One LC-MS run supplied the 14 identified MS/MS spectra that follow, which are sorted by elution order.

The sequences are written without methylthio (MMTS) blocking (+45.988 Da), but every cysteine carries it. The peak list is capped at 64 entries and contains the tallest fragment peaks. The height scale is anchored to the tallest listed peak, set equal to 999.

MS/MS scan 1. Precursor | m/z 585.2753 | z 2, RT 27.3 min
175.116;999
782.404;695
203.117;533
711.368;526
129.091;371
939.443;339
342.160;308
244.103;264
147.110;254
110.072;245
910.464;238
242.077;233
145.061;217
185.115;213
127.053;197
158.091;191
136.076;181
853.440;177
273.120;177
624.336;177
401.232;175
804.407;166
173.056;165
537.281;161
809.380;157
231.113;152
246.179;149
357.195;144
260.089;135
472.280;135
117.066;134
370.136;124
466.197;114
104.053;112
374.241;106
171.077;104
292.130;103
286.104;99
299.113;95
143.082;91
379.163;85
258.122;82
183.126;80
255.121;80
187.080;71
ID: GSDGAASSYQVK (99%)
Peaks accounted for: y(2) at 246.179 | y(3) at 374.241 | y(5) at 624.336 | y(6) at 711.368 | y(7) at 782.404 | y(8) at 853.440 | y(9) at 910.464 | b(2) at 145.061 | b(3) at 260.089 | b(3)-H2O at 242.077 | b(5)-H2O at 370.136 | a(2) at 117.066 | SYQ internal at 379.163 | SSYQ internal at 466.197 | imm. Y at 136.076

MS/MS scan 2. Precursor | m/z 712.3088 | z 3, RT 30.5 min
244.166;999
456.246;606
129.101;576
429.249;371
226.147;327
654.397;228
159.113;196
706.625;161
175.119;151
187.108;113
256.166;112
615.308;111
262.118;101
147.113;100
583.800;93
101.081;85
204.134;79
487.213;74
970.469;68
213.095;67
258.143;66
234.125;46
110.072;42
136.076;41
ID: KENDKPCNDNCQPKPQGK (90%)
Peaks accounted for: y(1) at 147.113 | y(2) at 204.134 | y(4) at 429.249 | y(6) at 654.397 | b(2) at 258.143 | b(4) at 487.213 | b(5) at 615.308 | y(1)-H2O at 129.101 | y(2)-NH3 at 187.108 | prec-NH3^3 at 706.625

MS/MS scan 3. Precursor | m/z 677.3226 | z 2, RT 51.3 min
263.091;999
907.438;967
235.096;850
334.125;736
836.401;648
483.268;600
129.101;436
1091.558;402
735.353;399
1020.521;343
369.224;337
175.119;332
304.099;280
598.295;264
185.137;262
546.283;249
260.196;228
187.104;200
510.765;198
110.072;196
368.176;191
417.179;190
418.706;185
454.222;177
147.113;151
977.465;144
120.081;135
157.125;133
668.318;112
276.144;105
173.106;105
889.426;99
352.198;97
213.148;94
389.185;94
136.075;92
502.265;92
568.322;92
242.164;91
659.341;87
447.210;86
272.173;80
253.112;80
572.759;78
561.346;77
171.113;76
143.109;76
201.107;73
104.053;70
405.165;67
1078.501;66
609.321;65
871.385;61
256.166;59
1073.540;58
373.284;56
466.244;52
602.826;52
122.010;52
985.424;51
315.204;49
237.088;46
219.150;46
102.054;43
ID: CLALATHDNPPR (99%)
Peaks accounted for: y(1) at 175.119 | y(2) at 272.173 | y(3) at 369.224 | y(4) at 483.268 | y(5) at 598.295 | y(6) at 735.353 | y(6)^2 at 368.176 | y(7) at 836.401 | y(7)^2 at 418.706 | y(8) at 907.438 | y(8)^2 at 454.222 | y(9) at 1020.521 | y(9)^2 at 510.765 | y(10) at 1091.558 | y(10)^2 at 546.283 | y(11)^2 at 602.826 | b(2) at 263.091 | b(3) at 334.125 | b(4) at 447.210 | b(8) at 871.385 | b(9) at 985.424 | y(3)-NH3 at 352.198 | y(4)-NH3 at 466.244 | y(8)-H2O at 889.426 | y(10)-H2O at 1073.540 | a(1) at 122.010 | a(2) at 235.096 | prec-H2O^2 at 668.318 | ALA internal at 256.166 | imm. H at 110.072

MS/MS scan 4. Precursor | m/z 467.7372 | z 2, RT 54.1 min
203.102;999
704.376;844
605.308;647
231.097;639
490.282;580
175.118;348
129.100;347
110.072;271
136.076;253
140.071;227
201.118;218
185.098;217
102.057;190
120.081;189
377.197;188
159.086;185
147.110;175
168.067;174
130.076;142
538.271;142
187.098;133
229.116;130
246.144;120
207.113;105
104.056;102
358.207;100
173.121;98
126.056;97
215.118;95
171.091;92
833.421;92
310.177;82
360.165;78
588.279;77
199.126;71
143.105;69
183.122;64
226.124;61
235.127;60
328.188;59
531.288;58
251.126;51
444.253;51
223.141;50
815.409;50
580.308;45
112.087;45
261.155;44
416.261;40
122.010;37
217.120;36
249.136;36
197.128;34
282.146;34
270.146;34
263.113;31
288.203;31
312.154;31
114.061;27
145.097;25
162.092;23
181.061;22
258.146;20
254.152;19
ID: TEVDIMAR (99%)
Peaks accounted for: y(1) at 175.118 | y(3) at 377.197 | y(4) at 490.282 | y(5) at 605.308 | y(6) at 704.376 | y(7) at 833.421 | b(2) at 231.097 | y(3)-NH3 at 360.165 | y(5)-NH3 at 588.279 | y(7)-H2O at 815.409 | b(3)-H2O at 312.154 | a(2) at 203.102 | VDI internal at 328.188 | imm. M at 104.056 | imm. R-NH3 at 112.087

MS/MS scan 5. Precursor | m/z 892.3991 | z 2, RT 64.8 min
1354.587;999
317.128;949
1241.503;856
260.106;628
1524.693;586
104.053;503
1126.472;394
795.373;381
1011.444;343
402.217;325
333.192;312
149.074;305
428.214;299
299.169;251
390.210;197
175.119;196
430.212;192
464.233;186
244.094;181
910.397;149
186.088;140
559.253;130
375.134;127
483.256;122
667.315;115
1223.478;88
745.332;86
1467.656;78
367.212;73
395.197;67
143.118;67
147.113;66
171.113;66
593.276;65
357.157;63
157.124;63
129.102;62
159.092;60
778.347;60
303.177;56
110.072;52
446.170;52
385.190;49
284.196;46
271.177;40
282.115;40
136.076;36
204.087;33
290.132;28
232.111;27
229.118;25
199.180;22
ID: MQGIIDDTDQNYSQR (99%)
Peaks accounted for: y(1) at 175.119 | y(2) at 303.177 | y(3) at 390.210 | y(5) at 667.315 | y(6) at 795.373 | y(7) at 910.397 | y(8) at 1011.444 | y(9) at 1126.472 | y(10) at 1241.503 | y(11) at 1354.587 | y(13) at 1524.693 | b(2) at 260.106 | b(3) at 317.128 | b(4) at 430.212 | y(6)-NH3 at 778.347 | a(2) at 232.111 | a(4) at 402.217 | GI-CO internal at 143.118 | GI internal at 171.113 | QG internal at 186.088 | ID internal at 229.118 | DQ internal at 244.094 | GII internal at 284.196 | QGI internal at 299.169 | imm. M at 104.053 | imm. Y at 136.076

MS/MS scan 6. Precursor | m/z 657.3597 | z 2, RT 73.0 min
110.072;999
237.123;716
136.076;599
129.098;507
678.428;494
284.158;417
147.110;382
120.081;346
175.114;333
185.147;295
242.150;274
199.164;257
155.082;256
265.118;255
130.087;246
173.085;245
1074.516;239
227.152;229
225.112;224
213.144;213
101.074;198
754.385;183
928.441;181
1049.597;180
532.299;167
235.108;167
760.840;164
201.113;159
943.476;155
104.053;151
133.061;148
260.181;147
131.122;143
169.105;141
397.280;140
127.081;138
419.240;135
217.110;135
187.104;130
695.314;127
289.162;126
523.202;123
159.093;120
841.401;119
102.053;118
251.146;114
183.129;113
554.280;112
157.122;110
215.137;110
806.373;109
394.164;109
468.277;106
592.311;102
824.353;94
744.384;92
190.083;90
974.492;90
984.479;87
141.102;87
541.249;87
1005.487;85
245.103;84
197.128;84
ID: TYEEIPIAHIK (90%)
Peaks accounted for: y(6) at 678.428 | y(9) at 1049.597 | b(2) at 265.118 | b(3) at 394.164 | b(4) at 523.202 | y(1)-NH3 at 130.087 | a(2) at 237.123 | PIAH internal at 419.240 | imm. E at 102.053 | imm. H at 110.072 | imm. Y at 136.076

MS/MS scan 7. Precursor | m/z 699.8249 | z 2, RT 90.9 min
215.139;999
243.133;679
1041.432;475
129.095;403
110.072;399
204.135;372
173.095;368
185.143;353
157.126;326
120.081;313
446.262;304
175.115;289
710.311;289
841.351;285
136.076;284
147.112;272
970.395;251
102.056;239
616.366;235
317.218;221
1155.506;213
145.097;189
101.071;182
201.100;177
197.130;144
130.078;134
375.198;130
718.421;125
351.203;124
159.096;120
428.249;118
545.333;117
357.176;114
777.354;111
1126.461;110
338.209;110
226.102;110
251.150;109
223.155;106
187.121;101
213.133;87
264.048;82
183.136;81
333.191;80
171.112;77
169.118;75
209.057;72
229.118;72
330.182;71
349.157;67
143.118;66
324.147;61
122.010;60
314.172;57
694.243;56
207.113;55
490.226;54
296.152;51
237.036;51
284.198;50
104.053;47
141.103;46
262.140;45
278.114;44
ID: LENCNYAVELGK (90%); IENCNYAVELGK (10%)
These differ only by I and L, which have the same mass.
Peaks accounted for (best match): y(1) at 147.112 | y(2) at 204.135 | y(3) at 317.218 | y(4) at 446.262 | y(5) at 545.333 | y(6) at 616.366 | b(2) at 243.133 | b(3) at 357.176 | y(4)-H2O at 428.249 | a(2) at 215.139 | imm. E at 102.056 | imm. Y at 136.076

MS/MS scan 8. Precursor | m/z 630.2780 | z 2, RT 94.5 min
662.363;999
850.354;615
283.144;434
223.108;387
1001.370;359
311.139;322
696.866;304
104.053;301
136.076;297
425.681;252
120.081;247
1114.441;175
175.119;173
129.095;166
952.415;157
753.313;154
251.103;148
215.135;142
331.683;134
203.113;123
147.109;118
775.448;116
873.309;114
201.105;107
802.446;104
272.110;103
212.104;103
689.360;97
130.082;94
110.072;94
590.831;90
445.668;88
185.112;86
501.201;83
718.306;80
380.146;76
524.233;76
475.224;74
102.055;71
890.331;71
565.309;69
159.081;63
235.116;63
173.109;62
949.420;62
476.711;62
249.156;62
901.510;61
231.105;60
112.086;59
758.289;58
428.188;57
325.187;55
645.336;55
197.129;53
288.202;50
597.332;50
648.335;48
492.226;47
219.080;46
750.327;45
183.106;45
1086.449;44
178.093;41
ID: FYVPGGDVTCR (98%)
Peaks accounted for: y(1) at 175.119 | y(4) at 524.233 | y(8) at 850.354 | y(8)^2 at 425.681 | y(9) at 949.420 | b(2) at 311.139 | a(2) at 283.144 | PGG internal at 212.104 | imm. R-NH3 at 112.086 | imm. F at 120.081 | imm. Y at 136.076

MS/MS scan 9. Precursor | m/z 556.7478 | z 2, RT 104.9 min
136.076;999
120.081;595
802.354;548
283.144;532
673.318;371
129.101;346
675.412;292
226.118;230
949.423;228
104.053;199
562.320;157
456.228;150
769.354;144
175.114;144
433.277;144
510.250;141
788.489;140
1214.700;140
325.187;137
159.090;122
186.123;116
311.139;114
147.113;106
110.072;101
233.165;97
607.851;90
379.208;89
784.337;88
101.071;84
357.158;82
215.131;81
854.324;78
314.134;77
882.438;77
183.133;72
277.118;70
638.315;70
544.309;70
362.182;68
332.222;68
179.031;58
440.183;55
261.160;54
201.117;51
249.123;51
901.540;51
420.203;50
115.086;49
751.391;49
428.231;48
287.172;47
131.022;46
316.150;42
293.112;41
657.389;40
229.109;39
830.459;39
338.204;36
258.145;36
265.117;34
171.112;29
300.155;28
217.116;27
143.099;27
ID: YFEYMFGR (99%)
Peaks accounted for: y(3) at 379.208 | y(4) at 510.250 | y(5) at 673.318 | y(6) at 802.354 | y(7) at 949.423 | b(2) at 311.139 | b(3) at 440.183 | y(3)-NH3 at 362.182 | y(6)-H2O at 784.337 | a(2) at 283.144 | FE-CO internal at 249.123 | EY-CO internal at 265.117 | FE internal at 277.118 | EY internal at 293.112 | imm. M at 104.053 | imm. F at 120.081 | imm. Y at 136.076
Probably mixed in: MPQVPTDLLLETGKK, 3+, precursor 557.31. Ions: y(1) at 147.113 | b(3) at 357.158 | y(4) at 433.277 | b(4) at 456.228 | y(5) at 562.320 | b(7) at 769.354 | y(7) at 788.489 | b(8) at 882.438 | y(11) at 1214.700

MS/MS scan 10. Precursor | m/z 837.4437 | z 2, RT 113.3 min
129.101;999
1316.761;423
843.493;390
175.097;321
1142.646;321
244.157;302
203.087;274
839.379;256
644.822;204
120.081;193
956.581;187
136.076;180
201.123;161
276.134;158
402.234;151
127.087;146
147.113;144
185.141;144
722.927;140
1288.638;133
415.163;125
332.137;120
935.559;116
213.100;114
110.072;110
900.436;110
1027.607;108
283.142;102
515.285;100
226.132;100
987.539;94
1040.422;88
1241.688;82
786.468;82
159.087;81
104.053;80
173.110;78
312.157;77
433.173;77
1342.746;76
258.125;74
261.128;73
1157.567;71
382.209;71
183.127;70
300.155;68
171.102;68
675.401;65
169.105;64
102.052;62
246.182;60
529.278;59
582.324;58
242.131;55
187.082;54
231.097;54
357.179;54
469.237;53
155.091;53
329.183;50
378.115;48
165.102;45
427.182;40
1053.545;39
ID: AMETVDALGGTLISAPK (99%)
Peaks accounted for: y(1) at 147.113 | y(4) at 402.234 | y(8) at 786.468 | y(9) at 843.493 | y(10) at 956.581 | y(11) at 1027.607 | y(12) at 1142.646 | y(13) at 1241.688 | y(14) at 1342.746 | b(2) at 203.087 | b(4) at 433.173 | y(1)-H2O at 129.101 | b(4)-H2O at 415.163 | DAL internal at 300.155 | LGGT internal at 329.183 | DALG internal at 357.179 | imm. M at 104.053

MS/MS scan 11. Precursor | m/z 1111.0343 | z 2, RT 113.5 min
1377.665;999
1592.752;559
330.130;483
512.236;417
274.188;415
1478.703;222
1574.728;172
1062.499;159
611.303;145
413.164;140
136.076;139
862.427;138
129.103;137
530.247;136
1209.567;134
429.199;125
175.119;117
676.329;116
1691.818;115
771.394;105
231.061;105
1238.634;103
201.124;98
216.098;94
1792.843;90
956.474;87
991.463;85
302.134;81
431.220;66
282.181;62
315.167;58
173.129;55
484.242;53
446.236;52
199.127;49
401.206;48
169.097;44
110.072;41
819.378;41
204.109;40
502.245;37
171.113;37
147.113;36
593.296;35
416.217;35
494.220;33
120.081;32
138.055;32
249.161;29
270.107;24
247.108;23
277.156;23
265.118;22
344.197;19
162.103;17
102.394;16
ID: DDVVTVNTPAFAESVTEGDVR (99%)
Peaks accounted for: y(1) at 175.119 | y(2) at 274.188 | y(4) at 446.236 | y(6) at 676.329 | y(8) at 862.427 | y(9) at 991.463 | y(10) at 1062.499 | y(11) at 1209.567 | y(13) at 1377.665 | y(14) at 1478.703 | y(15) at 1592.752 | y(16) at 1691.818 | b(2) at 231.061 | b(3) at 330.130 | b(4) at 429.199 | b(5) at 530.247 | y(15)-H2O at 1574.728 | b(5)-H2O at 512.236 | b(6)-H2O at 611.303 | a(3) at 302.134 | a(4) at 401.206 | PA internal at 169.097 | VT-CO internal at 173.129 | VT internal at 201.124 | NT internal at 216.098 | TVN internal at 315.167 | TVNT internal at 416.217 | imm. F at 120.081

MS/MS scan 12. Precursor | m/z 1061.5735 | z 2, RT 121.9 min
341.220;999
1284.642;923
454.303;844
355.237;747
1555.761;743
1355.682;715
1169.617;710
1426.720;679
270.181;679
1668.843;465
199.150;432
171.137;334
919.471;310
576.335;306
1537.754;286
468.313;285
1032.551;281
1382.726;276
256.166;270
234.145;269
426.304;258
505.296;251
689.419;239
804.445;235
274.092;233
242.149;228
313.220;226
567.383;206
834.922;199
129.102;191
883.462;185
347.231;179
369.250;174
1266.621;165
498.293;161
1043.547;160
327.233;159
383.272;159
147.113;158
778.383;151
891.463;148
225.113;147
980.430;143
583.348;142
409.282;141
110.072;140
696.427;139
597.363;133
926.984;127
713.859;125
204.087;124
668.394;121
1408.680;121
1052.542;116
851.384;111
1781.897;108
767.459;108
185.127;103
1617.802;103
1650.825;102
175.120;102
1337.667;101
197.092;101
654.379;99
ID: VVAALIEAANHIDDIAGTLSK with an M+1 precursor (90%)
Peaks accounted for: y(1) at 147.113 | y(2) at 234.145 | y(3) at 347.231 | y(5) at 505.296 | y(6) at 576.335 | y(7) at 689.419 | y(8) at 804.445 | y(9) at 919.471 | y(10) at 1032.551 | y(11) at 1169.617 | b(3) at 270.181 | b(4) at 341.220 | b(5) at 454.303 | b(6) at 567.383 | b(7) at 696.427 | b(8) at 767.459 | y(1)-H2O at 129.102 | y(12)-NH3 at 1266.621 | y(13)-NH3 at 1337.667 | y(15)-NH3 at 1537.754 | y(16)-NH3 at 1650.825 | VAA internal at 242.149 | AAL internal at 256.166 | AALI internal at 369.250 | imm. H at 110.072

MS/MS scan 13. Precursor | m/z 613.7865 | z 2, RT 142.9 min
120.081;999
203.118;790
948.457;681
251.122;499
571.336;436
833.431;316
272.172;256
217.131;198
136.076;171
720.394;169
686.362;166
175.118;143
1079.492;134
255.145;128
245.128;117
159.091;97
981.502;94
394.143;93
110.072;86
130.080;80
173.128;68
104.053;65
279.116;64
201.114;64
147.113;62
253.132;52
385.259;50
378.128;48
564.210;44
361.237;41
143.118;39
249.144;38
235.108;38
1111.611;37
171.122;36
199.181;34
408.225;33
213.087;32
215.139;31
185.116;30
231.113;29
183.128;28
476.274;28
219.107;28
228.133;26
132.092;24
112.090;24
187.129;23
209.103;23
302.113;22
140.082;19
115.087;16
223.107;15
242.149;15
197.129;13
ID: FMDFDWIPR (99%)
Peaks accounted for: y(1) at 175.118 | y(2) at 272.172 | y(3) at 385.259 | y(4) at 571.336 | y(5) at 686.362 | y(6) at 833.431 | y(7) at 948.457 | y(8) at 1079.492 | b(2) at 279.116 | b(3) at 394.143 | y(2)-NH3 at 255.145 | a(2) at 251.122 | DW internal at 302.113 | DFD internal at 378.128 | DFDW internal at 564.210 | imm. M at 104.053 | imm. F at 120.081 | imm. W at 159.091

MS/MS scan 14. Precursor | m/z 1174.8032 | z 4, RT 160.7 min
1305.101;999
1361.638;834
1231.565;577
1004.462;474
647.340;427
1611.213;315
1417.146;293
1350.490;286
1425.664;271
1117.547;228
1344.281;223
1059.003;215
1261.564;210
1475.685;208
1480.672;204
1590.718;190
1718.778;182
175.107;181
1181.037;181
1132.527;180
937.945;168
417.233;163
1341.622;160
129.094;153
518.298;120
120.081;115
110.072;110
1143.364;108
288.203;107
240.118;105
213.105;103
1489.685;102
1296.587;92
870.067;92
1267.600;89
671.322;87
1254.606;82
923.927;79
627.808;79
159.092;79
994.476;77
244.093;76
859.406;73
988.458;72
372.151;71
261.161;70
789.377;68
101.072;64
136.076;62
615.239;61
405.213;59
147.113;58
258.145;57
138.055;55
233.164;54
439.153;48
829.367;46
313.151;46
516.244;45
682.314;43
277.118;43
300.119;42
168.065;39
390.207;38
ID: KEFLEPDSWETLDQQQLFTEDELKEFESHISQQEDELR (99%)
Peaks accounted for: y(2) at 288.203 | y(6) at 789.377 | y(8) at 1004.462 | y(9) at 1117.547 | y(10) at 1254.606 | y(10)^2 at 627.808 | y(11) at 1341.622 | y(11)^2 at 671.322 | y(15)^2 at 937.945 | y(16)^2 at 994.476 | y(17)^2 at 1059.003 | y(19)^2 at 1181.037 | y(20)^2 at 1231.565 | y(21)^2 at 1305.101 | y(22)^2 at 1361.638 | y(23)^2 at 1425.664 | y(24)^2 at 1489.685 | b(2) at 258.145 | b(3) at 405.213 | b(4) at 518.298 | b(5) at 647.340 | b(7) at 859.406 | b(9) at 1132.527 | b(10) at 1261.564 | b(12) at 1475.685 | b(13) at 1590.718 | b(14) at 1718.778 | b(15)^2 at 923.927 | y(21)-NH3^2 at 1296.587 | y(23)-NH3^2 at 1417.146 | y(24)-H2O^2 at 1480.672 | FL-CO internal at 233.164 | DQ internal at 244.093 | FL internal at 261.161 | EF internal at 277.118 | PDS internal at 300.119 | DQQ internal at 372.151 | PDSWE internal at 615.239 | imm. Q at 101.072 | imm. H at 110.072 | imm. F at 120.081 | imm. W at 159.092

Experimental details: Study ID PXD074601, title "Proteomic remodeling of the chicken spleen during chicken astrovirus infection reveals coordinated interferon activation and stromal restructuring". Sample from Gallus gallus. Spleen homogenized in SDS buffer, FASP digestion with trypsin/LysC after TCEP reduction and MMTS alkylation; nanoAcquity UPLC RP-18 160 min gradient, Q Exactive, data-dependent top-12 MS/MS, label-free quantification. Recorded for this sample: strain: specific-pathogen-free White Leghorn; material: spleen; time: 4 days post-infection. Protein cleavage by trypsin. These spectra were measured on Q Exactive.